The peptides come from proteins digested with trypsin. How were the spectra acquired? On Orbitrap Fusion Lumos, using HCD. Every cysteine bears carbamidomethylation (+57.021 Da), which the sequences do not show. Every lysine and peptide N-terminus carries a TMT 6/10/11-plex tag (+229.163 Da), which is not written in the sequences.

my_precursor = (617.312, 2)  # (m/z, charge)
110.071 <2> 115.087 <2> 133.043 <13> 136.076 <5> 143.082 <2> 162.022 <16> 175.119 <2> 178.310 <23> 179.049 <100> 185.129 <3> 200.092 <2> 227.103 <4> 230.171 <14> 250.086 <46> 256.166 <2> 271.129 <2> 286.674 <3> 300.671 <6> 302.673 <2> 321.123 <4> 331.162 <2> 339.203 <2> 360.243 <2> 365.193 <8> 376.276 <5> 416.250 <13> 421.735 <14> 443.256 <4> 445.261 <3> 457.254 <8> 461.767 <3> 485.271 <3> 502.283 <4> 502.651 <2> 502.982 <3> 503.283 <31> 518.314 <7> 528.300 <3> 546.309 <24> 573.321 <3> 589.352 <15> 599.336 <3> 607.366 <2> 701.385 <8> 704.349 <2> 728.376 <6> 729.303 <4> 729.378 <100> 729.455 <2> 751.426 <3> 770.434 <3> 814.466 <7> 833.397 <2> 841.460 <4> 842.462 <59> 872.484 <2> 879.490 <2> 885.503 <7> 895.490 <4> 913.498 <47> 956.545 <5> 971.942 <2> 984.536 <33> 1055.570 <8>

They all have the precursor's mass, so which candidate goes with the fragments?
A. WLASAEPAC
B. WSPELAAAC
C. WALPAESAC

Choice B, WSPELAAAC. Matches (b and y ions) = 5 for A, 10 for B and 5 for C.

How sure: 99%
Fragment ions:
int(AA-CO): 115.087
immonium C(cam): 133.043
int(AA): 143.082
y1: 179.049
int(LA): 185.129
int(PE): 227.103
cleaved tag: 230.171
y2: 250.086
int(LAA): 256.166
y3: 321.123
b1: 416.250
b2-H2O: 485.271
b2: 503.283
a4: 701.385
b4: 729.378
a5: 814.466
b5: 842.462
a6: 885.503
b6-H2O: 895.490
b6: 913.498
a7: 956.545
b7: 984.536
b8: 1055.570